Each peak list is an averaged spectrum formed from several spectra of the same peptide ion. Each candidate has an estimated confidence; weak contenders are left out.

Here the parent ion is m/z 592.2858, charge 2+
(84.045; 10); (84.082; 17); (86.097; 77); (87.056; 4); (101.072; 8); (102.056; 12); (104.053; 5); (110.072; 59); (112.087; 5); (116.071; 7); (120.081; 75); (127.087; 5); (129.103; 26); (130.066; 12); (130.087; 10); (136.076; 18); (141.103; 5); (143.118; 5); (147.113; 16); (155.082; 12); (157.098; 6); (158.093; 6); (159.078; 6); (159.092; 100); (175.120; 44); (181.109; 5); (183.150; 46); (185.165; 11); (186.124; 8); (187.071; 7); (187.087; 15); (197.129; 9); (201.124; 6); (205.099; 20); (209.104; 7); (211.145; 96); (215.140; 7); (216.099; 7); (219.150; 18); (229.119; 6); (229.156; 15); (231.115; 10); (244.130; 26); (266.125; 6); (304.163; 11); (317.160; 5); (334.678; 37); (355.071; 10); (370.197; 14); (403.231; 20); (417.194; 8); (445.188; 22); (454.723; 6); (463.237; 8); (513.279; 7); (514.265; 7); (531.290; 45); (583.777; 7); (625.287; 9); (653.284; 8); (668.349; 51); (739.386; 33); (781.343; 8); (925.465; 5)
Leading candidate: Q(pyro)FWAHQVER 0.99
PTMs: cyclisation to pyroglutamate on Q1
Matched intensity: 56%
Protein match: Malate:quinone oxidoreductase (mqo, P33940)
Organism: Escherichia coli
Residues the ladder does not order: Q1-F2
Peak identities:
| m/z | ion |
|---|---|
| 159.092 | W immonium |
| 120.081 | F immonium |
| 110.072 | H immonium |
| 668.349 | y5 |
| 531.290 | y4 |
| 175.120 | y1 |
| 334.678 | y5^2+ |
| 739.386 | y6 |
| 445.188 | b3 |
| 403.231 | y3 |
| 370.197 | y6^2+ |
| 102.056 | E immonium |
| 304.163 | y2 |
| 84.045 | a1 |
| 231.115 | a2 |
| 625.287 | a5 |
| 781.343 | b6 |
| 653.284 | b5 |
| 417.194 | a3 |
| 101.072 | Q immonium |
| 463.237 | y7^2+ |
| 209.104 | internal AH |
| 514.265 | y4-NH3 |
| 513.279 | y4-H2O |
| 583.777 | prec-NH3^2+ |
| 454.723 | y7-NH3^2+ |
| 266.125 | internal HQ |
| 201.124 | internal VE-CO |
| 158.093 | y1-NH3 |
| 229.119 | internal VE |
| 181.109 | internal AH-CO |
| 925.465 | y7 |
| 112.087 | R-NH3 immonium |

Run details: The biological source of the sample is Escherichia coli. These are HCD spectra.